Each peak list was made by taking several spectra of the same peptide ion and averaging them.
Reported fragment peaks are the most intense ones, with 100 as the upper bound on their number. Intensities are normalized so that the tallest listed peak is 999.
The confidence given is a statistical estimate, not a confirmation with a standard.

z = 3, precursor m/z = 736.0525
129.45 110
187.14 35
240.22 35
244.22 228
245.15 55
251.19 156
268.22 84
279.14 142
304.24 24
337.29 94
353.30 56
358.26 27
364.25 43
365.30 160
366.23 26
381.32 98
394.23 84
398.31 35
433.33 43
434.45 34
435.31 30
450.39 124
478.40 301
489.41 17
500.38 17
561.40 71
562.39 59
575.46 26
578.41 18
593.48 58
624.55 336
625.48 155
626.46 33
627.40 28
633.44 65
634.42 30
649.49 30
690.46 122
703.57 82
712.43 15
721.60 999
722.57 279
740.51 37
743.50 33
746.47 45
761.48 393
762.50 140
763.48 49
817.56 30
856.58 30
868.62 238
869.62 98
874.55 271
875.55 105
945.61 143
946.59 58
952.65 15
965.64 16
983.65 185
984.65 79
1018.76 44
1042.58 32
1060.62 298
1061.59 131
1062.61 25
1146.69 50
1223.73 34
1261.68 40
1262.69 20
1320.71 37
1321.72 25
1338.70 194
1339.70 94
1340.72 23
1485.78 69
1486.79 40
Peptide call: KPTAYEALADYDFPPGILPK [99%]
Mods: none
Residues whose order the peaks leave open: K1-A4, P15-L18, P19-K20
Annotated peaks: [(244.22, "y2"), (381.32, "b4-17 or b7^2+"), (398.31, "b4"), (561.40, "b5"), (624.55, "y6"), (625.48, "y6 M+1"), (690.46, "b6"), (703.57, "y7-18"), (721.60, "y7"), (722.57, "y7 M+1"), (761.48, "b7"), (762.50, "b7 M+1"), (856.58, "b8-18"), (868.62, "y8"), (869.62, "y8 M+1"), (874.55, "b8"), (875.55, "b8 M+1"), (945.61, "b9"), (946.59, "b9 M+1"), (983.65, "y9"), (984.65, "y9 M+1"), (1042.58, "b10-18"), (1060.62, "b10"), (1061.59, "b10 M+1"), (1146.69, "y10"), (1223.73, "b11"), (1261.68, "y11"), (1262.69, "y11 M+1"), (1320.71, "b12-18"), (1338.70, "b12"), (1339.70, "b12 M+1"), (1485.78, "b13"), (1486.79, "b13 M+1")]

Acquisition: Source species: Zea mays. The technique used to fragment the peptides was HCD. Fragments were measured at unit resolution, so match them within 0.5 m/z.